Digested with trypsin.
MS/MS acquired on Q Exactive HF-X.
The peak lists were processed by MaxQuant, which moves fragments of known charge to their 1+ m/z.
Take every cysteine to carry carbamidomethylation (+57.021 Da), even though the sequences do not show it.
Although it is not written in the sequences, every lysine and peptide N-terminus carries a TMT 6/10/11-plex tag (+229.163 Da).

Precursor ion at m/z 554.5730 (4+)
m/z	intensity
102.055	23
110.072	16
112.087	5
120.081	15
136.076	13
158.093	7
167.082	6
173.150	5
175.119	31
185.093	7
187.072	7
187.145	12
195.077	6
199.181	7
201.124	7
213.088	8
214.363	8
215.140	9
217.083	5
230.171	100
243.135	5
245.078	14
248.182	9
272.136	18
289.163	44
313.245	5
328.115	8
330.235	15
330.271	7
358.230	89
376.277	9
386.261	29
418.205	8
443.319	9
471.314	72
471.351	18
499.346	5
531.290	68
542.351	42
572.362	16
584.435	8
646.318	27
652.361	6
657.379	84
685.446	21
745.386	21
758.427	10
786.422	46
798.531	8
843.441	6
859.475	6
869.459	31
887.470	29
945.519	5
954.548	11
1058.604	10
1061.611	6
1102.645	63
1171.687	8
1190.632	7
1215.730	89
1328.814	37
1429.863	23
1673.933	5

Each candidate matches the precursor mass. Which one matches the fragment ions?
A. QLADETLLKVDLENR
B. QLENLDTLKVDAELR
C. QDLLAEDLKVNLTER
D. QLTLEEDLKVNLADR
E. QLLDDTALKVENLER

Answer: A
b and y ions with a match: 17 for A, 3 for B, 2 for C, 5 for D and 4 for E.

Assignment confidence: 0.99
Fragment assignments:
- whole tag, 230.171
- b1, 358.230
- y8, 1215.730
- b4, 657.379
- b2, 471.314
- y4, 531.290
- y7, 1102.645
- b5, 786.422
- y2, 289.163
- b3, 542.351
- y9, 1328.814
- b6-H2O, 869.459
- y1, 175.119
- b6, 887.470
- y5, 646.318
- E immonium, 102.055
- y10, 1429.863
- y6, 745.386
- int(LKVD), 685.446
- y2-NH3, 272.136
- int(LK), 471.351
- int(KVD), 572.362
- a1, 330.235
- int(DE), 245.078
- int(TL-CO), 187.145
- a5, 758.427
- a2, 443.319
- int(TL), 215.140
- y3, 418.205
- int(LLK), 584.435
- y1-NH3, 158.093
- int(AD), 187.072
- a6, 859.475
- int(LE), 243.135
- int(DE-CO), 217.083
- R-NH3 immonium, 112.087
- y12, 1673.933